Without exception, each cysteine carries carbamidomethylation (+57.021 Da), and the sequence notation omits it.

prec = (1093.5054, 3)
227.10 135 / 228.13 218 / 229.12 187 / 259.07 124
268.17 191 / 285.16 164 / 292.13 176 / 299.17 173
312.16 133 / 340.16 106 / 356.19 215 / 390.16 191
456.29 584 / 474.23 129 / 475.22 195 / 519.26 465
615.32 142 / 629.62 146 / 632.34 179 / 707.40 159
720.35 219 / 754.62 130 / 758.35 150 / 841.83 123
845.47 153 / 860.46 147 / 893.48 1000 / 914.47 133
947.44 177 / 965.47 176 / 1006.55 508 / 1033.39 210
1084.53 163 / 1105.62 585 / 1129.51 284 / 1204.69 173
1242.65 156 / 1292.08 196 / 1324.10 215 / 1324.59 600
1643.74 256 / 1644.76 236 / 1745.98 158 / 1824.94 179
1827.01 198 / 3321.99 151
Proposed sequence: NIGAYIPEYPVGDADDCADM[+15.9949]IHEFLPIAR
Confidence: highly likely, 90%
Chemical formula: C145H216N36O47S2
Monoisotopic mass: 3277.5060 Da
Precursor error: -3.5 ppm
Intensity explained: 29%
Backbone bonds with an ion: 9 of 28
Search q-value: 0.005
Measured neutral mass: 3277.494 Da
Residues the ladder does not order: N1-I2, P7-Y9, P10-D19, M20-H22, E23-L25, P26-R29
Peak annotations: 228.13 (b2) | 285.16 (b3) | 292.13 (int(GAY)) | 356.19 (b4) | 390.16 (int(PEY)) | 456.29 (y4) | 519.26 (b5) | 615.32 (b6-17) | 632.34 (b6) | 845.47 (y7) | 1129.51 (y20^2+) | 1242.65 (y10) | 1324.10 (y23^2+)

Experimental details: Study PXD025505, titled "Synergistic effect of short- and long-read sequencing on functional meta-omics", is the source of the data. Sample details: organism: human gut metagenome; material: feces; clinical group: healthy; extract: protein fraction from sequential DNA/RNA/protein extraction, in-gel tryptic digest. Peptides were produced with trypsin as the protease. The data come from Q Exactive HF.